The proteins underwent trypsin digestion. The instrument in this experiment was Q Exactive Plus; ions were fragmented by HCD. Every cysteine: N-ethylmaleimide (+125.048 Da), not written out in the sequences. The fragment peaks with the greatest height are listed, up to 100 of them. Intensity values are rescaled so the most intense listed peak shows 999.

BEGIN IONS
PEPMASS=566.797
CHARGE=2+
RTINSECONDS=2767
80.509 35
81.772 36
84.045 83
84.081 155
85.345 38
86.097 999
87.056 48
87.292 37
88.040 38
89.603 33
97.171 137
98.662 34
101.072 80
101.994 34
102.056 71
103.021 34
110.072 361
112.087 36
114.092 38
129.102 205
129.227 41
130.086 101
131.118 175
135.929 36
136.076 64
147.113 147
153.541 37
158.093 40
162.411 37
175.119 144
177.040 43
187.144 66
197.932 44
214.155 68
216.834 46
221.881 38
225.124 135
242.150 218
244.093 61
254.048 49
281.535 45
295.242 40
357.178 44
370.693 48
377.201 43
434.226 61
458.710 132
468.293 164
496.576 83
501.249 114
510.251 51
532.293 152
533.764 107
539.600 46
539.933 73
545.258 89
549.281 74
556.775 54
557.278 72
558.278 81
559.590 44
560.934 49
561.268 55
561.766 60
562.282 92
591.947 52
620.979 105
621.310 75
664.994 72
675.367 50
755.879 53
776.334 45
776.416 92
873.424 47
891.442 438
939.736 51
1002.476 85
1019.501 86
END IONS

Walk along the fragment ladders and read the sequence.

For the precursor at m/z 566.797 in charge state 2+, the neutral mass is 1131.579 Da.

From a start of water plus a proton (19.018), the y ions read from the C-terminal end:
y1 147.113: +128.095 = K
y3 377.201: +230.088 = maybe E + T; order not shown
y4 434.226: +57.025 = G
y5 562.282: +128.056 = Q
y6 675.367: +113.085 = L/I
y7 776.416: +101.049 = T
y8 891.442: +115.026 = D
y9 1019.501: +128.059 = Q
Taking the last y ion from MH+ leaves 113.09 = L/I

b ions read from the N-terminal end; the starting point is a proton (1.007):
b2 242.150: +241.143 = maybe L/I + Q; order not shown
b3 357.178: +115.028 = D

These steps get as far as LQDTLQG<230.088>K, leaving the gaps open. Mass does not tell L from I, so L stands for either.

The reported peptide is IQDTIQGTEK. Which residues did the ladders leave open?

230.088 = TE (calculated 230.090)
Calculated mass 1131.577 Da; observed 1131.579 Da.

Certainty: 0.99
Peak assignments: [(147.113, "y1"), (377.201, "y3"), (434.226, "y4"), (562.282, "y5"), (675.367, "y6"), (776.416, "y7"), (891.442, "y8"), (1019.501, "y9"), (510.251, "y9++"), (242.150, "b2"), (357.178, "b3"), (129.102, "y1-H2O"), (130.086, "y1-NH3"), (545.258, "y5-NH3"), (873.424, "y8-H2O"), (1002.476, "y9-NH3"), (501.249, "y9-H2O++"), (225.124, "b2-NH3"), (214.155, "a2"), (558.278, "prec-NH3++"), (244.093, "QD internal"), (84.045, "immonium E-H2O"), (84.081, "immonium K-NH3"), (86.097, "immonium L/I"), (88.040, "immonium D"), (101.072, "immonium Q"), (102.056, "immonium E")]